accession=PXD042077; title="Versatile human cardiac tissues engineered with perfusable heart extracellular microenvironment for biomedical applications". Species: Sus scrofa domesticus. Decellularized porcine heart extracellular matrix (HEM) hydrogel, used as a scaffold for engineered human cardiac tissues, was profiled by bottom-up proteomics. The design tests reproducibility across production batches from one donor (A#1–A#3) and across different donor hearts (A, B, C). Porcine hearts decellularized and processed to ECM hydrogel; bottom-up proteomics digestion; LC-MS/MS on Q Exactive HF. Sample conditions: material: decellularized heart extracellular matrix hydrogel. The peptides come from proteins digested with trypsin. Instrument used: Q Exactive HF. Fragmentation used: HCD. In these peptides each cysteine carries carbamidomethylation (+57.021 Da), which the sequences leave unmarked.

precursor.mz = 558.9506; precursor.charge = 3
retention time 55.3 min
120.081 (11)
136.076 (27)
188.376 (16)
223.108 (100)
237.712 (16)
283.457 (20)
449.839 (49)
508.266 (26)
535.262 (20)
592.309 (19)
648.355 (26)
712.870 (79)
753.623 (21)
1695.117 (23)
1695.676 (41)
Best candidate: SYEIIFREEFWR (0.90)
Mods: none
Theoretical neutral mass: 1673.8202 Da
Precursor mass error: +5.8 ppm
Explained intensity: 59%
Cleavages seen: 4 of 11
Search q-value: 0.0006
Peak assignments:
120.081 (11) <imm(F)>
136.076 (27) <imm(Y)>
188.376 (16) <unassigned>
223.108 (100) <a2>
237.712 (16) <unassigned>
283.457 (20) <unassigned>
449.839 (49) <unassigned>
508.266 (26) <y3>
535.262 (20) <y7++>
592.309 (19) <unassigned>
648.355 (26) <y9++>
712.870 (79) <y10++>
753.623 (21) <unassigned>
1695.117 (23) <unassigned>
1695.676 (41) <unassigned>